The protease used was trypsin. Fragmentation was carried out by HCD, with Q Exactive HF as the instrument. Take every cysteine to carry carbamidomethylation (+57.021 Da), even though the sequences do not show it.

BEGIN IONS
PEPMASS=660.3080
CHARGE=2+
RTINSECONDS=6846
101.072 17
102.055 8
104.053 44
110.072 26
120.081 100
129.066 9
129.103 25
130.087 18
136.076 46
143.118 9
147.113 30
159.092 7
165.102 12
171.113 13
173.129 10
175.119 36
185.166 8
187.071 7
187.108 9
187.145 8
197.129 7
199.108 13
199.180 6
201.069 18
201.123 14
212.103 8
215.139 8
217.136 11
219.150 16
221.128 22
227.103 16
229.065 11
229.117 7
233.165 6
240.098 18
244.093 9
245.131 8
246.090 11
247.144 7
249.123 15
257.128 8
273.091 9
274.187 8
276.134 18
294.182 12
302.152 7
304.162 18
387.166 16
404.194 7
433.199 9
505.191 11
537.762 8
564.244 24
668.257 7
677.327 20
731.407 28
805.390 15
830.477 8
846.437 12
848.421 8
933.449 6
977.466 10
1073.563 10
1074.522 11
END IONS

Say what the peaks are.
175.119 -> y1 +R, 304.162 -> y2 +E, 433.199 -> y3 +E, 564.244 -> y4 +M, 677.327 -> y5 +I, 805.390 -> y6 +Q, 933.449 -> y7 +Q, 240.098 -> b2 +[Gln->pyro-Glu]-QQ, 387.166 -> b3 +F, 212.103 -> a2, 404.194 -> QFQ internal, 101.072 -> Imm-Q, 102.055 -> Imm-E, 104.053 -> Imm-M, 120.081 -> Imm-F

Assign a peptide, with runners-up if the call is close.
1) [Gln->pyro-Glu]-QQFQQIMEER, near certain, 99%

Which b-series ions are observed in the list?
b2 and b3.